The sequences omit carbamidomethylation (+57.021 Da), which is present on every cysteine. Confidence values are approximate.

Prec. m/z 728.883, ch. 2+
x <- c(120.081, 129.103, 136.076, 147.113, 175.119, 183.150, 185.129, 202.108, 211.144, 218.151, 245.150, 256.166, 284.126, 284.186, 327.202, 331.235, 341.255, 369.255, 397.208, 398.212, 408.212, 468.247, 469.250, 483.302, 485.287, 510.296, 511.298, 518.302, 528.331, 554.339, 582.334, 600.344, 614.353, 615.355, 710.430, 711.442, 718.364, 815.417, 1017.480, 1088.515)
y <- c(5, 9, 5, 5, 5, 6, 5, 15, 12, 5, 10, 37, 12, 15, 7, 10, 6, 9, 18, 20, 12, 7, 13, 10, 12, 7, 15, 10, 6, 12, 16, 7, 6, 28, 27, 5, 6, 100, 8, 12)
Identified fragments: 175.12 y1 +R | 718.36 y8 | 815.42 y9 +P | 408.21 y9++ | 1017.48 y11 +SD | 1088.52 y12 +A | 256.17 b3 +AAL | 120.08 imm. F
Best hit: AALLASDPPAGGGGFR [very likely, 90%]
PTMs: none | Molecular formula: C64H101N19O20 | Intensity explained: 35% | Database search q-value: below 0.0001 | Protein: Uncharacterized protein (Esi_0107_0067, D7FHE0) | Location: 432-447 | Taxon: Ectocarpus siliculosus | Stretches of unproven order: A1-L3, S6-D7, P9-F15

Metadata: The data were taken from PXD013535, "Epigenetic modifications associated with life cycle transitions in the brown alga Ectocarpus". The sample was sourced from Ectocarpus siliculosus. Recorded for this sample: strain: Ec32; material: histones from isolated nuclei; extract: acid-extracted histones, SDS-PAGE gel band, protease digest. For digestion, trypsin was used. The instrument in this experiment was Q Exactive HF-X; ions were fragmented by HCD.